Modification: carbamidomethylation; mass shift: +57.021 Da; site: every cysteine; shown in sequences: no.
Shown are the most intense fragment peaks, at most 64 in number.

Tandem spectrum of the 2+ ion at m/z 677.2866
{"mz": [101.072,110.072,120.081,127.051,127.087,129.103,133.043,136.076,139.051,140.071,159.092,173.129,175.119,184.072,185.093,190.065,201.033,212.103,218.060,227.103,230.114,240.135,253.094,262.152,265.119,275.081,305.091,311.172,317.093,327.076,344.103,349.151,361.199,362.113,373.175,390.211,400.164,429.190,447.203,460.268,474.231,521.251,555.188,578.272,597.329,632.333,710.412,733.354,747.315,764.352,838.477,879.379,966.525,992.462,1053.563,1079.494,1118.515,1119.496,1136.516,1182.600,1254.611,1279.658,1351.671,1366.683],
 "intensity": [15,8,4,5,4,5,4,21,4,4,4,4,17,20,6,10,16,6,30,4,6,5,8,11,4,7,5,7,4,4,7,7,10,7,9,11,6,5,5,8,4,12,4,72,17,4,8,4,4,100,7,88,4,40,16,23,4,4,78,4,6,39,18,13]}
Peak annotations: 175.119 y1 +R, 262.152 y2 +S, 390.211 y3 +Q, 521.251 y4 +M, 578.272 y5 +G, 764.352 y6 +W, 879.379 y7 +D, 992.462 y8 +L, 1079.494 y9 +S, 1136.516 y10 +G, 218.060 b2 +GC, 275.081 b3 +G, 362.113 b4 +S, 1118.515 y10-18, 1119.496 y10-17, 344.103 b4-18, 190.065 a2, 305.091 int. CGS, 373.175 int. GSLD, 101.072 Q immonium, 133.043 C(cam) immonium, 159.092 W immonium
Putative IDs:
* GCGSLDWGMQSR (high, 99%)
Molecular formula: C54H84N18O19S2
Precursor error: -1.1 ppm
Cleavages seen: 10 of 11
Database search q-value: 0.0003
Order not shown by the fragments: G1-C2

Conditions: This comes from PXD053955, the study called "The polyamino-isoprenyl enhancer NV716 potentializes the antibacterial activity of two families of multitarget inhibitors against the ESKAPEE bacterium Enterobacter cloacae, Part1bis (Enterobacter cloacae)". The sample under study is from Enterobacter cloacae. Sample details: strain: ATCC 23355; material: cell lysate; extract: streptavidin enrichment of click-labelled proteins. The proteins had been digested by trypsin. Spectra were acquired on Q Exactive Plus. The software merged each recognised isotope cluster into one peak at charge 1.